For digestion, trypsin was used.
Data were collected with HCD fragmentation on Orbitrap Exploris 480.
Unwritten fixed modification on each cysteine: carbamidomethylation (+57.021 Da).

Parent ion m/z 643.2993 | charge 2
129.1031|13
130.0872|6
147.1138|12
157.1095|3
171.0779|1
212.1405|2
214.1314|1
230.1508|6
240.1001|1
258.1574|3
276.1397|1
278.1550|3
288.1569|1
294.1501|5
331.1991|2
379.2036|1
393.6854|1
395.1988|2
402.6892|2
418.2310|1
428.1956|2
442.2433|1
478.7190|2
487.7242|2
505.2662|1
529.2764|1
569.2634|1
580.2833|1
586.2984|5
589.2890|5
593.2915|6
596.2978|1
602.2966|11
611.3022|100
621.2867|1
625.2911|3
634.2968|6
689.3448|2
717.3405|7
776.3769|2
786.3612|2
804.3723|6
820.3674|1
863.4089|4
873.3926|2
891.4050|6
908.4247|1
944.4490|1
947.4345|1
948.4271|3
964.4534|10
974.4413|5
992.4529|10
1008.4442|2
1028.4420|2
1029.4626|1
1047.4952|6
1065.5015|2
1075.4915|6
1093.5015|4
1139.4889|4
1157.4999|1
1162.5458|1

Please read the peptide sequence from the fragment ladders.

Neutral precursor mass: 1284.584 Da, from m/z 643.2993 at charge 2+.

y ions in order from the C-terminus, measured from water plus a proton (19.018):
y1 147.1138: +128.0960 = K
y2 294.1501: +147.0363 = M(+15.99)
y3 395.1988: +101.0487 = T
y5 569.2634: +174.0646 = a mass that would fit S + S
y(n) 1028.4420: +459.1786 = a gap, not read here
Difference between MH+ and the last y ion: 257.15 = perhaps E + K, or R + T (order unknown)

The b series is read from the N-terminus and starts from a proton (1.007):
b2 258.1574: +257.1501 = perhaps E + K, or R + T (order unknown)
b4 442.2433: +184.0859 = perhaps P + S (order unknown)
b5 529.2764: +87.0331 = S
b6 586.2984: +57.0220 = G
b7 717.3405: +131.0421 = M
b8 804.3723: +87.0318 = S
b9 891.4050: +87.0327 = S
b10 992.4529: +101.0479 = T
b11 1139.4889: +147.0360 = M(+15.99)
The gap from the last b ion to the whole peptide (MH+, less water) is 128.09, which corresponds to K

Together the steps give [257.1501 Da][184.0859 Da]SGMSSTM(ox)K, with each open stretch written as its mass.

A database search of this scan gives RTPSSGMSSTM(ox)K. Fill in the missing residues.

The gap of 257.1501 is RT, calculated 257.149.
The gap of 184.0859 is PS, calculated 184.085.
Total: 1284.580 Da calculated, 1284.584 Da from the precursor.

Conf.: 0.99
Fragment annotation: 147.11: y1+ +K, 294.15: y2+ +M(ox), 395.20: y3+ +T, 569.26: y5+ +SS, 1028.44: y10+, 258.16: b2+ +RT, 442.24: b4+ +PS, 529.28: b5+ +S, 586.30: b6+ +G, 717.34: b7+ +M, 804.37: b8+ +S, 402.69: b8++, 891.41: b9+ +S, 992.45: b10+ +T, 1139.49: b11+ +M(ox), 129.10: y1-H2O+, 130.09: y1-NH3+, 230.15: y2-CH4SO+, 276.14: y2-H2O+, 331.20: y3-CH4SO+, 418.23: y4-CH4SO+, 505.27: y5-CH4SO+, 1065.50: y11-CH4SO+, 786.36: b8-H2O+, 393.69: b8-H2O++, 873.39: b9-H2O+, 974.44: b10-H2O+, 487.72: b10-H2O++, 1075.49: b11-CH4SO+, 689.34: a7+, 776.38: a8+, 863.41: a9+, 964.45: a10+, 611.30: parent-CH4SO++, 634.30: parent-H2O++